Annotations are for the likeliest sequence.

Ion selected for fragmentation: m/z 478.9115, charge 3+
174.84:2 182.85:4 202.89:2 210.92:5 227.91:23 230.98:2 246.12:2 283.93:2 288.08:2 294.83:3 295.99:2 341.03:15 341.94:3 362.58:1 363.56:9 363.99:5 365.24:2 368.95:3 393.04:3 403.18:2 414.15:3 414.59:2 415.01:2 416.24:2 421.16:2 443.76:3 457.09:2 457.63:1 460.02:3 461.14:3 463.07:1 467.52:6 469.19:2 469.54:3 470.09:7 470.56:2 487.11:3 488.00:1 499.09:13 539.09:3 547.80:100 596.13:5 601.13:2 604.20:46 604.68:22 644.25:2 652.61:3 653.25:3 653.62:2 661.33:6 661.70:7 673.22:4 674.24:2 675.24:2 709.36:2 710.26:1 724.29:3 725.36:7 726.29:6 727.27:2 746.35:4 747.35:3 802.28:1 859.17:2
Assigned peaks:
- 227.91: b2
- 341.03: b3
- 363.56: y6^2+
- 499.09: y9^2+
- 547.80: y10^2+
- 604.20: y11^2+
- 661.33: y12^2+
Proposed peptide: LNLPGVDPEHESK (prob. 99%)
Modifications: none; Molecular formula: C62H99N17O22; Monoisotopic mass: 1433.7151 Da; Precursor mass error: -1.7 ppm; Explained intensity: 54%; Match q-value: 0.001; Residues the ladder does not order: G5-D7, P8-K13

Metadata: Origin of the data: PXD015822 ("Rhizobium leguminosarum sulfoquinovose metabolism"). Material from Rhizobium cf. leguminosarum was analysed. Conditions of this sample: material: whole cell lysate; treatment: sulfoquinovose. Proteins were proteolysed with trypsin. Fragment spectra were generated by CID and measured on LTQ Orbitrap Elite. The fragment scans are low resolution (about ±0.5 m/z).